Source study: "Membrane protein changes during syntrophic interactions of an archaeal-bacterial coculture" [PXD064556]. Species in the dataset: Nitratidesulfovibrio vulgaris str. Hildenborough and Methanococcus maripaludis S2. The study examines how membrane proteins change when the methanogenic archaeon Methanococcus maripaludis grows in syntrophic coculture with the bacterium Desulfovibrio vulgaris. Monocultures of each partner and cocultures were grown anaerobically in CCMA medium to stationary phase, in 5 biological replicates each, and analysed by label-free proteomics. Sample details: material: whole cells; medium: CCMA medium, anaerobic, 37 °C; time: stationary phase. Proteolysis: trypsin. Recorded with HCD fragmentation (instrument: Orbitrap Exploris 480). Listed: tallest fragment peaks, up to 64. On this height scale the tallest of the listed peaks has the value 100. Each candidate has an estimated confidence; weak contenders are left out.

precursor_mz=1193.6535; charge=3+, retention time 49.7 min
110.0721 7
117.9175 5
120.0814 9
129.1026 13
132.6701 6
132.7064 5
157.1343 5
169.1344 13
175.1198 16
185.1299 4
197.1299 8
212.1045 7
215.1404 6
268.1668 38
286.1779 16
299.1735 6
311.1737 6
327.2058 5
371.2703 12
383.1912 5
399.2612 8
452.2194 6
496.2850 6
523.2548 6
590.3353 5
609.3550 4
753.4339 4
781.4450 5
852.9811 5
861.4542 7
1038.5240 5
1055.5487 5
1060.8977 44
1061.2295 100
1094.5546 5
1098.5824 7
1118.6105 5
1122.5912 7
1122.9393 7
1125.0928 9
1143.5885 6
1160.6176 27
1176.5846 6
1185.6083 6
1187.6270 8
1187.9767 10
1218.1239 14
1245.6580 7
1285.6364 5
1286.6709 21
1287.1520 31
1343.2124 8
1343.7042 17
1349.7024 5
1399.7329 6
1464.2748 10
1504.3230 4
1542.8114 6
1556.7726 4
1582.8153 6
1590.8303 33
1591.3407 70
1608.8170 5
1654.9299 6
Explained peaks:
175.12,y1 +R
1118.61,y10
852.98,y15²⁺
1125.09,y20²⁺
1160.62,y21²⁺ +A
1218.12,y22²⁺ +D
1286.67,y23²⁺ +H
1343.21,y24²⁺ +L
1399.73,y25²⁺ +L
1464.27,y26²⁺ +E
1590.83,y29²⁺ +PGV
1098.58,y30³⁺ +L
215.14,b2 +LT
286.18,b3 +A
399.26,b4 +L
781.45,b8
197.13,b2-H2O
268.17,b3-H2O
1038.52,b20-NH3²⁺
371.27,a4
1187.63,prec-H2O³⁺
1187.98,prec-NH3³⁺
110.07,H immonium
120.08,F immonium
1343.70,y24²⁺ M+1
1591.34,y29²⁺ M+1
Suggested sequence: LTALPGVELLHDAPFGNEFAVRLPVSAFEVVDR (90%)
Calculated monoisotopic mass: 3577.8933 Da
Precursor mass error: +12.7 ppm
Bond coverage: 13 of 32
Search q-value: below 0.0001
Protein's organism: Nitratidesulfovibrio vulgaris
Residues whose order the peaks leave open: L1-T2, P5-V7, P14-E18, F19-L23, P24-D32